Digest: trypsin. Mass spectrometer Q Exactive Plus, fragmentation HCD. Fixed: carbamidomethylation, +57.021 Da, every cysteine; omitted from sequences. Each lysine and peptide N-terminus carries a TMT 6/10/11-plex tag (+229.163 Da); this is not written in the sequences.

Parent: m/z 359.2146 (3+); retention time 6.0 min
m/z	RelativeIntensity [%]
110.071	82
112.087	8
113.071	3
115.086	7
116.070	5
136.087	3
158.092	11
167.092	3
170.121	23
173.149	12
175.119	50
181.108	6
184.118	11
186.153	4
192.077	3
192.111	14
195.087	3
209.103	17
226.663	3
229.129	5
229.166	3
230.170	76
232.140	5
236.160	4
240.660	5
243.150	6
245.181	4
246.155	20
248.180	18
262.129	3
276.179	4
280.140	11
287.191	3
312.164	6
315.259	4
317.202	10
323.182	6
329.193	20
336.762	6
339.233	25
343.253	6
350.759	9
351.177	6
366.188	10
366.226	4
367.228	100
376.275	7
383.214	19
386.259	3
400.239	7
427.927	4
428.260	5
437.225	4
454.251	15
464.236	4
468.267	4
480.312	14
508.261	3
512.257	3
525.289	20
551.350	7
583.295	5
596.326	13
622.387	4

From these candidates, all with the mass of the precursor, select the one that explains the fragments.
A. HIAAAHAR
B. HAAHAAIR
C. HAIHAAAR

It is A, HIAAAHAR. How many b and y ions does each candidate match? 14 for A, 3 for B and 7 for C.

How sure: near certain
Ions assigned:
175.119	y1
246.155	y2
383.214	y3
192.111	y3++
454.251	y4
525.289	y5
596.326	y6
367.228	b1
184.118	b1++
480.312	b2
240.660	b2++
551.350	b3
276.179	b3++
622.387	b4
158.092	y1-NH3
229.129	y2-NH3
366.188	y3-NH3
437.225	y4-NH3
508.261	y5-NH3
339.233	a1
181.108	int(AH-CO)
209.103	int(AH)
280.140	int(AAH)
351.177	int(AAAH)
110.071	imm(H)
112.087	imm(R-NH3)
230.170	tag ion